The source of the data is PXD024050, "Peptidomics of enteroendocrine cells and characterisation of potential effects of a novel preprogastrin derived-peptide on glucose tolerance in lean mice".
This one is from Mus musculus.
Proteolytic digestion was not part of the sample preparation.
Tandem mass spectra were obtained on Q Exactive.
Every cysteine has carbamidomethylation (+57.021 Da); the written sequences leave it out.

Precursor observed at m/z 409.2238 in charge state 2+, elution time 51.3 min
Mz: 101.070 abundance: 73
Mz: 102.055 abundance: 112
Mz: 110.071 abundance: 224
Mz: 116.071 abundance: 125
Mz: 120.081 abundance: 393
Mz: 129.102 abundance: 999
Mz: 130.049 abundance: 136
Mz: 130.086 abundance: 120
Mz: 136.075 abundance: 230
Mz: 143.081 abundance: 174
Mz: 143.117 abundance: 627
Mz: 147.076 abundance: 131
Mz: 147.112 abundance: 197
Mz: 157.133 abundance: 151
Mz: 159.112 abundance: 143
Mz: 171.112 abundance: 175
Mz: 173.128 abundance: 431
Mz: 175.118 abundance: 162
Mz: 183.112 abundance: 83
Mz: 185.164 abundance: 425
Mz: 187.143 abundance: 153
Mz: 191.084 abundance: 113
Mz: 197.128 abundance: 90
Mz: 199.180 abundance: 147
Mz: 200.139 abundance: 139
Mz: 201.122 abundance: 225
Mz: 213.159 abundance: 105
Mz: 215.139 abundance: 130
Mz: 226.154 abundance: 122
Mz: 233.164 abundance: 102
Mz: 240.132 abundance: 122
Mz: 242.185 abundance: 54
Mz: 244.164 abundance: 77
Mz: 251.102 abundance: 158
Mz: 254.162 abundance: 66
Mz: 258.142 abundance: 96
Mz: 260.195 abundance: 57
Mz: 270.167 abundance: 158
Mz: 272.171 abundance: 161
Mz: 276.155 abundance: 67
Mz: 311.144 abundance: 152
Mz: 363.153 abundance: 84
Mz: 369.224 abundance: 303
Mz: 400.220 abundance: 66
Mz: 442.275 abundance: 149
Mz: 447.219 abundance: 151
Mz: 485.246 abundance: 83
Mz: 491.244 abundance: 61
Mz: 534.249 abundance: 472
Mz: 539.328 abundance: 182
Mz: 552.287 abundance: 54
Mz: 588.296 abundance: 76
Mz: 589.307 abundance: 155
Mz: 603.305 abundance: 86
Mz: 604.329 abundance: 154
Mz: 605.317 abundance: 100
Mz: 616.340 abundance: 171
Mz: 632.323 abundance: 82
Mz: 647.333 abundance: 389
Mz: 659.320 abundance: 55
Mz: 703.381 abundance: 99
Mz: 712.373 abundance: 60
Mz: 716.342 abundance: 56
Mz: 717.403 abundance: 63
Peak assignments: -
Call: unidentified